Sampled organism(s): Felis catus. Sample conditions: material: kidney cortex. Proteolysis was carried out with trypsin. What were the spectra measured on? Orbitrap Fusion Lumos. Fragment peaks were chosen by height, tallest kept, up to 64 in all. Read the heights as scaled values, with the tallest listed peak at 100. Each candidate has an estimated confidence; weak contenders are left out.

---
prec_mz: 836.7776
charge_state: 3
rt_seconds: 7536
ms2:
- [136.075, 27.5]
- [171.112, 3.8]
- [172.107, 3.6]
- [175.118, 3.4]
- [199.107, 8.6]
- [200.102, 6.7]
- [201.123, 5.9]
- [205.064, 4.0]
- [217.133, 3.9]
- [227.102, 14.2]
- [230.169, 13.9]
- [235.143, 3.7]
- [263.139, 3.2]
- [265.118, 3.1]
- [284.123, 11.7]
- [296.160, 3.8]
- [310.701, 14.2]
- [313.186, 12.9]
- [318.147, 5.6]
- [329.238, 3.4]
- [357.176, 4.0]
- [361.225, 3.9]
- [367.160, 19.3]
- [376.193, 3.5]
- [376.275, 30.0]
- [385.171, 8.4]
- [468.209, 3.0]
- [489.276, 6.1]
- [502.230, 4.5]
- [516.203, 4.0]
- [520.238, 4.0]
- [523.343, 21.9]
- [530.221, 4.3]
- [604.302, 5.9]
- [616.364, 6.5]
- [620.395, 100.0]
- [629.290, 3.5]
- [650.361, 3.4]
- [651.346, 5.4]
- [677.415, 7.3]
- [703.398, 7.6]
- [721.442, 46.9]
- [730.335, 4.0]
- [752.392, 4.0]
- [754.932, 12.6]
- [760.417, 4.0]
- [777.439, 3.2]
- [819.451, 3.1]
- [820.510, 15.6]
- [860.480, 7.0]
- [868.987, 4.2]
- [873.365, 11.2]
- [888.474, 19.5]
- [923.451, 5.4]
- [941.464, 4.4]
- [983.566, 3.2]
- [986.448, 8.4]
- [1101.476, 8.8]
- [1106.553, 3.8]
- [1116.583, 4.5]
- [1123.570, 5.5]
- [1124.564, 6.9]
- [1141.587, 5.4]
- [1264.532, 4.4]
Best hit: QALLNQTGDVTPEGTYVTPFK[TMT6plex] [0.99]
Modifications: a TMT 6/10/11-plex tag on K21
Theoretical neutral mass: 2507.3111 Da
Explained intensity: 67%
Bond coverage: 10 of 20
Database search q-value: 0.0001
From protein: Acyl-coenzyme A oxidase (ACOX3, A0ABI7Z2U2)
Protein's organism: Felis catus
Neutral mass: 2507.311 Da
Identified fragments: y1 at 376.275; y2 at 523.343; y3 at 620.395; y3^2 at 310.701; y4 at 721.442; y4^2 at 361.225; y5 at 820.510; y6 at 983.566; b2 at 200.102; b3 at 313.186; b9 at 941.464; b11 at 1141.587; b3-NH3 at 296.160; b6-H2O at 650.361; b6-NH3 at 651.346; b7-NH3 at 752.392; b9-H2O at 923.451; b11-H2O at 1123.570; b11-NH3 at 1124.564; a2 at 172.107; int(TP-CO) at 171.112; int(TP) at 199.107; int(VT) at 201.123; int(PE) at 227.102; int(YV-CO) at 235.143; int(YV) at 263.139; int(TY) at 265.118; int(PEG) at 284.123; int(TPEG) at 385.171; imm(Y) at 136.075; whole tag at 230.169